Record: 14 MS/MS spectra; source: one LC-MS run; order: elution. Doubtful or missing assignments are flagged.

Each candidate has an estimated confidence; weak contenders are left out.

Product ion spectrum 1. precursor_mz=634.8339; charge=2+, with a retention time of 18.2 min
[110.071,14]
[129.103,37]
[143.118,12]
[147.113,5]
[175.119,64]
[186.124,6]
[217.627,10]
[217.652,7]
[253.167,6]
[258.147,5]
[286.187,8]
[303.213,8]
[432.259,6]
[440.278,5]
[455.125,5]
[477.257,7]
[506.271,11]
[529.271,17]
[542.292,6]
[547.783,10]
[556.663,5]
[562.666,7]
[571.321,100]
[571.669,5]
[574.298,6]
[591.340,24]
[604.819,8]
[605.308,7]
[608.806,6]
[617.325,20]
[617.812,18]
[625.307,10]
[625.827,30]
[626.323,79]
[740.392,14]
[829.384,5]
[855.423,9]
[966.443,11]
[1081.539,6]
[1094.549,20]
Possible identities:
1) GISRDNWHKR (0.99)
Chemical formula: C54H85N21O15
Backbone bonds with an ion: 6 of 9
From protein: Small ribosomal subunit protein eS8 (Rps8, P62242)
Species: Mus musculus
Measured neutral mass: 1267.653 Da
Annotated peaks:
mz,ion
175.119,y1
303.213,y2
440.278,y3
740.392,y5
855.423,y6
506.271,y7^2
258.147,b3
529.271,b5
829.384,b7
966.443,b8
1094.549,b9
547.783,b9^2
286.187,y2-NH3
1081.539,y8-NH3
625.307,b6-H2O
143.118,a2
625.827,parent-H2O^2
626.323,parent-NH3^2
110.071,immonium H

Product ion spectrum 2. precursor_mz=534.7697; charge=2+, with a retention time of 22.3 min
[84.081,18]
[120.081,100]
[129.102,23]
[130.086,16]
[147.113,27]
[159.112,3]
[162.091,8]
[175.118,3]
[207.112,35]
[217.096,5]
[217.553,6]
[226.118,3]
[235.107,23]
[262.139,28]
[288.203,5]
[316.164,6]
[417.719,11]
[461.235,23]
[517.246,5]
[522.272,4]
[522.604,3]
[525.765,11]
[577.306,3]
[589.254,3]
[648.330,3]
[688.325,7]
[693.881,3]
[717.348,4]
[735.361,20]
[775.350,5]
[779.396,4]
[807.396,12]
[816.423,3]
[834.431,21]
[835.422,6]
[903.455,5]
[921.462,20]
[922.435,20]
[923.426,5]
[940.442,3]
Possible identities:
1) FSVSRTEDK (0.99)
Chemical formula: C45H73N13O17
Backbone bonds with an ion: 7 of 8
From protein: Serine/threonine-protein kinase WNK1 (Wnk1, P83741)
Species: Mus musculus
Measured neutral mass: 1067.525 Da
Annotated peaks:
mz,ion
147.113,y1
262.139,y2
648.330,y5
735.361,y6
834.431,y7
417.719,y7^2
921.462,y8
461.235,y8^2
235.107,b2
577.306,b5
807.396,b7
129.102,y1-H2O
130.086,y1-NH3
717.348,y6-H2O
816.423,y7-H2O
903.455,y8-H2O
217.096,b2-H2O
316.164,b3-H2O
207.112,a2
525.765,parent-H2O^2
84.081,immonium K-NH3
120.081,immonium F

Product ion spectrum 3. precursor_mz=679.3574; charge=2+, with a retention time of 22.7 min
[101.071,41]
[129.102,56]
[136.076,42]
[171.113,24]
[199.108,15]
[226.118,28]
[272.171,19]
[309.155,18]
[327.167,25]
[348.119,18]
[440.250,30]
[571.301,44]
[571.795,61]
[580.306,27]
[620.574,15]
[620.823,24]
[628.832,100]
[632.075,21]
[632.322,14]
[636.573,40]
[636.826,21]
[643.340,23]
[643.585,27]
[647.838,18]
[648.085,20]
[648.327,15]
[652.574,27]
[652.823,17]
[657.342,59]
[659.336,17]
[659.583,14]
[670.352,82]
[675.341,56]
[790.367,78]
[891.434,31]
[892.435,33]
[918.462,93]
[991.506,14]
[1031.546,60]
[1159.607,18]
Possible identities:
1) TPQLKDSSQTPR (0.99)
Chemical formula: C56H96N18O21
Backbone bonds with an ion: 7 of 11
From protein: La-related protein 1 (Larp1, Q6ZQ58)
Species: Mus musculus
Measured neutral mass: 1356.700 Da
Annotated peaks:
mz,ion
272.171,y2
675.341,y6
790.367,y7
918.462,y8
1031.546,y9
1159.607,y10
580.306,y10^2
628.832,y11^2
199.108,b2
327.167,b3
440.250,b4
571.301,y10-H2O^2
571.795,y10-NH3^2
309.155,b3-H2O
171.113,a2
670.352,parent-H2O^2
226.118,internal-PQ
101.071,immonium Q

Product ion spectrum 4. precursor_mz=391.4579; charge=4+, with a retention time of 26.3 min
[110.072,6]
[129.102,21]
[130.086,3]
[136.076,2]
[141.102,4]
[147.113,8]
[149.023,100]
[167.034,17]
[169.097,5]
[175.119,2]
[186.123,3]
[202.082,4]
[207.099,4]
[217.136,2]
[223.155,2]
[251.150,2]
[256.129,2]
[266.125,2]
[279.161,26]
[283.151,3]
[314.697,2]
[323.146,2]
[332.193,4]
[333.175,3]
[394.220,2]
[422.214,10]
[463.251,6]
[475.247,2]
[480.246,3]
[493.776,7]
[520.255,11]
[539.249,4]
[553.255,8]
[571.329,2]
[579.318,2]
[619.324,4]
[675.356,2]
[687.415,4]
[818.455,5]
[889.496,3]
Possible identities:
1) HLYLRGGAGVGSM[+15.9949]TK (0.90)
Chemical formula: C67H111N21O20S
Backbone bonds with an ion: 4 of 14
From protein: Small ribosomal subunit protein eS19 (Rps19, Q9CZX8)
Species: Mus musculus
Measured neutral mass: 1561.802 Da
Annotated peaks:
mz,ion
147.113,y1
539.249,y5
251.150,b2
463.251,b9^2
129.102,y1-H2O
130.086,y1-NH3
223.155,a2
110.072,immonium H
136.076,immonium Y

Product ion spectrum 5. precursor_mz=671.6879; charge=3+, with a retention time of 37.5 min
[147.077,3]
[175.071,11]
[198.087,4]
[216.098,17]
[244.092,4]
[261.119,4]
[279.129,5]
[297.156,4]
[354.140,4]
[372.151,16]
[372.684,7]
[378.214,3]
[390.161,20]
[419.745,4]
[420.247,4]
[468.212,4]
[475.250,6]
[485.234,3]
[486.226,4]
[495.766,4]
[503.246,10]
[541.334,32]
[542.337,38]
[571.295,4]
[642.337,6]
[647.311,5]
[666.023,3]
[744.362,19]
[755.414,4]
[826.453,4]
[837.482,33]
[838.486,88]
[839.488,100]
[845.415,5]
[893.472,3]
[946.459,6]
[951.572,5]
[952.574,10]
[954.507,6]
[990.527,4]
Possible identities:
1) ARSQQIAAQLTTPPSSNSR (0.90)
Chemical formula: C82H141N29O30
Backbone bonds with an ion: 9 of 18
From protein: Synaptopodin (Synpo, Q8CC35)
Species: Mus musculus
Measured neutral mass: 2012.042 Da
Annotated peaks:
mz,ion
647.311,y6
744.362,y7
372.684,y7^2
845.415,y8
946.459,y9
893.472,y17^2
571.295,b5
755.414,b7
378.214,b7^2
826.453,b8
954.507,b9
666.023,parent-NH3^3

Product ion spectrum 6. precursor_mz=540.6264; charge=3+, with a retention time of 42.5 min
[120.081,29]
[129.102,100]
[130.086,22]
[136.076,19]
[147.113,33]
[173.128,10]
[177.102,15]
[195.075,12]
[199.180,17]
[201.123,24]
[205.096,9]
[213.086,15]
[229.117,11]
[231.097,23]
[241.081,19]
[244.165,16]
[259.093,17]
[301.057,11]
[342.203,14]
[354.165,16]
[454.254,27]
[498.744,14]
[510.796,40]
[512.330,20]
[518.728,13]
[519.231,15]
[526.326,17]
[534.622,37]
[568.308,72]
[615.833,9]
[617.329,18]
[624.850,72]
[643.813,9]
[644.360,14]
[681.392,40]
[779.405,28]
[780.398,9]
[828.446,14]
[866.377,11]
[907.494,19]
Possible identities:
1) EELLDIKERPYSK (0.99)
Chemical formula: C72H118N18O24
Backbone bonds with an ion: 7 of 12
From protein: Eukaryotic translation initiation factor 4E transporter (Eif4enif1, Q9EST3)
Species: Mus musculus
Measured neutral mass: 1618.857 Da
Annotated peaks:
mz,ion
147.113,y1
779.405,y6
907.494,y7
454.254,y7^2
510.796,y8^2
568.308,y9^2
624.850,y10^2
681.392,y11^2
259.093,b2
129.102,y1-H2O
130.086,y1-NH3
241.081,b2-H2O
354.165,b3-H2O
231.097,a2
534.622,parent-H2O^3
201.123,internal-LD-CO
229.117,internal-LD
342.203,internal-LLD
136.076,immonium Y

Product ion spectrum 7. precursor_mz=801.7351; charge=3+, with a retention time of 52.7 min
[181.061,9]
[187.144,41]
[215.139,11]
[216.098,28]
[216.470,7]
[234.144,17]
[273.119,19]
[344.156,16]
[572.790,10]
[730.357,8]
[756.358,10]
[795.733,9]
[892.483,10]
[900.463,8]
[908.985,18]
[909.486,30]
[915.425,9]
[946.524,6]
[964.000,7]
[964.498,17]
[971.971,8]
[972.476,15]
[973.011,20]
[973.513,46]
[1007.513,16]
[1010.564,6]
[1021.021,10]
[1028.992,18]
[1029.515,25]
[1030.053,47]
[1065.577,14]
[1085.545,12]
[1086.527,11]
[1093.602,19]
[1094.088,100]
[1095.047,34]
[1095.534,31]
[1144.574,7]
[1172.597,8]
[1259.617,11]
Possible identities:
1) TITEQQRDSLSHDFNGLNLSK (0.99)
Chemical formula: C101H163N31O37
Backbone bonds with an ion: 10 of 20
From protein: Regulator of nonsense transcripts 2 (Upf2, A2AT37)
Species: Mus musculus
Measured neutral mass: 2402.183 Da
Annotated peaks:
mz,ion
234.144,y2
892.483,y8
1007.513,y9
1144.574,y10
572.790,y10^2
1095.047,y19^2
730.357,y19^3
215.139,b2
972.476,b8
1172.597,b10
1259.617,b11
756.358,b13^2
915.425,b16^2
971.971,b17^2
1028.992,b18^2
1085.545,b19^2
1086.527,y19-NH3^2
187.144,a2
795.733,parent-H2O^3

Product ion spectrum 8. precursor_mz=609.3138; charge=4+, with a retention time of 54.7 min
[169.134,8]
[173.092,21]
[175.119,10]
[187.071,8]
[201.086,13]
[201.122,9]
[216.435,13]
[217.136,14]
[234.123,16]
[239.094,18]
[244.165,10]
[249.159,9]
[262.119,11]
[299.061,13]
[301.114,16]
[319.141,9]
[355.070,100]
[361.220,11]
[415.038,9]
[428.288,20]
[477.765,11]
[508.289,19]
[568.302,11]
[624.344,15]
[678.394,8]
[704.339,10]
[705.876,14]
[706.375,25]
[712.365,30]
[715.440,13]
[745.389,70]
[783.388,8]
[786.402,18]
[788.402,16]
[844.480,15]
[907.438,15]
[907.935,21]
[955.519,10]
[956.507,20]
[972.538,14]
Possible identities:
1) AEVTEAARQRSQVEEELFSVR (0.90)
Chemical formula: C102H168N32O37
Backbone bonds with an ion: 7 of 20
From protein: Plectin (Plec, Q9QXS1)
Species: Mus musculus
Measured neutral mass: 2433.226 Da
Annotated peaks:
mz,ion
175.119,y1
361.220,y3
508.289,y4
712.365,y18^3
745.389,y19^3
788.402,y20^3
201.086,b2
907.438,b16^2
173.092,a2
907.935,b16^2+i

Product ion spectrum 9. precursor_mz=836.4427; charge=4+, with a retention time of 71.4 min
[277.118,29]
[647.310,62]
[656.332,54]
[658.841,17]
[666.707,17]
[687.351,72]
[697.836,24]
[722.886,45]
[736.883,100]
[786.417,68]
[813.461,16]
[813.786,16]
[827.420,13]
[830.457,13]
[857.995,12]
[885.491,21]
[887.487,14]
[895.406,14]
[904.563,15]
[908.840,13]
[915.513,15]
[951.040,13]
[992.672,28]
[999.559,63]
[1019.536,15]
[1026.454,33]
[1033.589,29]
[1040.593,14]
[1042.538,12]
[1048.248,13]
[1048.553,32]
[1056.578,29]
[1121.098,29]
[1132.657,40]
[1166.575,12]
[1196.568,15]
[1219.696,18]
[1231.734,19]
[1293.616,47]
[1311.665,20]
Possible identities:
1) SLSSDEATNPISRVLNGNQQVVETSLKQTVK (0.60)
2) something else (0.40)
Measured neutral mass: 3341.742 Da
Annotated peaks:
mz,ion
904.563,y8
1033.589,y9
1132.657,y10
1231.734,y11
1219.696,y22^2
813.461,y22^3
908.840,y25^3
786.417,y29^4

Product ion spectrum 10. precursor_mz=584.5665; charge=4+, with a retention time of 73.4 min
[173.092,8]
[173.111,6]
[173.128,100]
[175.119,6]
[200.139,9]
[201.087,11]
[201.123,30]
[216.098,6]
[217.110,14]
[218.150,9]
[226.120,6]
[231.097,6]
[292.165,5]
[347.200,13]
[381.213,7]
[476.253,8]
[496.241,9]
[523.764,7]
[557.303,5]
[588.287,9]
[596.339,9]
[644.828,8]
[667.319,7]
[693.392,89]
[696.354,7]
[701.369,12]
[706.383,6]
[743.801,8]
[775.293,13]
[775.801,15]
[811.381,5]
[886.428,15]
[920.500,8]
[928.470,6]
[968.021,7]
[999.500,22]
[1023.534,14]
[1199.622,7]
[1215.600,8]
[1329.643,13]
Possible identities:
1) SLAEEALRTDILCNLPSYKAK (0.90)
Chemical formula: C102H171N27O33S
Backbone bonds with an ion: 7 of 20
From protein: F-box/SPRY domain-containing protein 1 (Fbxo45, Q8K3B1)
Species: Mus musculus
Measured neutral mass: 2334.237 Da
Annotated peaks:
mz,ion
218.150,y2
596.339,y5
693.392,y6
347.200,y6^2
1023.534,y9
968.021,y17^2
201.123,b2
1199.622,b11
200.139,y2-H2O
696.354,b7-H2O
173.128,a2
173.092,internal-AE-CO
201.087,internal-AE
292.165,internal-YK
476.253,internal-PSYK

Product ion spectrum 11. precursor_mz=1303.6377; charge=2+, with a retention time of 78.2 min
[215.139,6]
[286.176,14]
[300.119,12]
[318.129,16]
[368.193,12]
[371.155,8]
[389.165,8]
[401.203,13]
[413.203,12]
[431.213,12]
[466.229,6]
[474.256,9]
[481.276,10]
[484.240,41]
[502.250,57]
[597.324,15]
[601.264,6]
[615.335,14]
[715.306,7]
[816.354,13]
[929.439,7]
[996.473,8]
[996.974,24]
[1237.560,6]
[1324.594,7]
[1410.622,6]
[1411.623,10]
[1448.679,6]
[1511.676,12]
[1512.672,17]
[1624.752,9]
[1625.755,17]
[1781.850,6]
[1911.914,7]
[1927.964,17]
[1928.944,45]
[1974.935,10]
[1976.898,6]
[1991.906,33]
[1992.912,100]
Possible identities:
1) TDTIAIPNGVITSSSGYITNGYM[+15.9949]SK (0.90)
Chemical formula: C112H180N28O41S
Backbone bonds with an ion: 11 of 24
From protein: FMR1-interacting protein NUFIP2 (Nufip2, Q5F2E7)
Species: Mus musculus
Measured neutral mass: 2605.261 Da
Annotated peaks:
mz,ion
601.264,y5
715.306,y6
816.354,y7
929.439,y8
1410.622,y13
1511.676,y14
1624.752,y15
996.473,y19^2
318.129,b3
431.213,b4
502.250,b5
615.335,b6
300.119,b3-H2O
413.203,b4-H2O
484.240,b5-H2O
597.324,b6-H2O
474.256,a5
215.139,internal-TI
286.176,internal-TIA
368.193,internal-PNGV
401.203,internal-DTIA
481.276,internal-PNGVI
1411.623,y13+i
1512.672,y14+i
1625.755,y15+i

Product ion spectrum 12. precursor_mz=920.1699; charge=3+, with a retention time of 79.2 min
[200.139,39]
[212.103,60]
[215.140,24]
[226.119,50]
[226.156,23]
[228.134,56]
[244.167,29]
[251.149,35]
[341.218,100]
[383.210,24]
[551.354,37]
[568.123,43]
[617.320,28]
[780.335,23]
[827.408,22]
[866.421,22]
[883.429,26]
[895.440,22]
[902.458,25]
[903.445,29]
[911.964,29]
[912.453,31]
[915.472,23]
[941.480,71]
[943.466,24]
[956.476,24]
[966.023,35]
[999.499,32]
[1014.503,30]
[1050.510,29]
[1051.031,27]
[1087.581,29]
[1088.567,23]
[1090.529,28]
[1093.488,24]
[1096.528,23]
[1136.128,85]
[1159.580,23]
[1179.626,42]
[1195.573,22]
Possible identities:
1) LTWSPGSVTNTSLAHELWKVPLPPK (0.90)
Chemical formula: C129H200N32O35
Backbone bonds with an ion: 8 of 24
From protein: Trinucleotide repeat-containing gene 6A protein (Tnrc6a, Q3UHK8)
Species: Mus musculus
Measured neutral mass: 2757.488 Da
Annotated peaks:
mz,ion
244.167,y2
341.218,y3
551.354,y5
966.023,y17^2
1087.581,y20^2
1136.128,y21^2
1179.626,y22^2
215.140,b2
226.156,y2-H2O
383.210,b3-H2O

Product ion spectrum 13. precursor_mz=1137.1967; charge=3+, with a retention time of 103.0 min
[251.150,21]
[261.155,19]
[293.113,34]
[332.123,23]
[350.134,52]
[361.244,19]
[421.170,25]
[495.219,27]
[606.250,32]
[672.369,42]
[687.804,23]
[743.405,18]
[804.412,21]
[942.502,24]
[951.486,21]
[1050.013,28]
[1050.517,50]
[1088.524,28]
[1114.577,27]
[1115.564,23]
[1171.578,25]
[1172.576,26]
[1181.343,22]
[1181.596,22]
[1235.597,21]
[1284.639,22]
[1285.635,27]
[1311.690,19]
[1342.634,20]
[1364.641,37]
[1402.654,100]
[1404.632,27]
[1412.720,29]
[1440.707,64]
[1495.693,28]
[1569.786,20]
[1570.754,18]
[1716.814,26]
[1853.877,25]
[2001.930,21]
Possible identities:
1) FSDAGQPMSFVLEFHFEPNDYFTNEVLTK (0.90)
Chemical formula: C158H221N35O48S
Backbone bonds with an ion: 9 of 28
From protein: Nucleosome assembly protein 1-like 1 (Nap1l1, P28656)
Species: Mus musculus
Measured neutral mass: 3408.568 Da
Annotated peaks:
mz,ion
361.244,y3
1114.577,y9
1440.707,y12
1716.814,y14
1853.877,y15
1171.578,y19^2
1402.654,y23^2
350.134,b3
421.170,b4
606.250,b6
332.123,b3-H2O

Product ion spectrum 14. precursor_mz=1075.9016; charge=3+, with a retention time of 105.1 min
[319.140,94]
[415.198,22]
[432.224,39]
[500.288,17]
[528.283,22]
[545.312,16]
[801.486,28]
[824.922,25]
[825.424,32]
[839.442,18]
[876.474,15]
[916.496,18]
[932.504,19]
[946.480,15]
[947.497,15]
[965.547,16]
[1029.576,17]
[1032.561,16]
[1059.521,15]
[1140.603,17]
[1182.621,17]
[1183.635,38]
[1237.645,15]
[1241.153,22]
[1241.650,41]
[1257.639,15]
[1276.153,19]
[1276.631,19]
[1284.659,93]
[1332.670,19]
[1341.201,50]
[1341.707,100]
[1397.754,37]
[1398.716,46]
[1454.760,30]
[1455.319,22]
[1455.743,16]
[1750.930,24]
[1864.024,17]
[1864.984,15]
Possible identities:
1) NGFLLLSDSNTTVLGGEVEHLIDKWALQR (0.90)
Chemical formula: C144H229N39O45
Backbone bonds with an ion: 13 of 28
From protein: Tudor domain-containing protein 3 (Tdrd3, Q91W18)
Species: Mus musculus
Measured neutral mass: 3224.683 Da
Annotated peaks:
mz,ion
801.486,y6
916.496,y7
1029.576,y8
1750.930,y15
1864.024,y16
932.504,y16^2
1032.561,y18^2
1183.635,y21^2
1241.153,y22^2
1284.659,y23^2
1341.201,y24^2
1397.754,y25^2
319.140,b3
432.224,b4
545.312,b5
947.497,b9
1276.153,y23-NH3^2
1332.670,y24-NH3^2
415.198,b4-NH3
528.283,b5-NH3
1241.650,y22^2+i
1341.707,y24^2+i

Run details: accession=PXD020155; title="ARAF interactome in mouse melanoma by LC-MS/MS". The material is from Mus musculus. Sample conditions: strain: NRAS-mutated mouse melanoma cells; material: cultured melanoma cells; medium: HAM F-12 with 10% fetal bovine serum; extract: anti-ARAF immunoprecipitation, on-bead tryptic digest. Proteolysis was carried out with trypsin. Acquired on Q Exactive HF-X with HCD.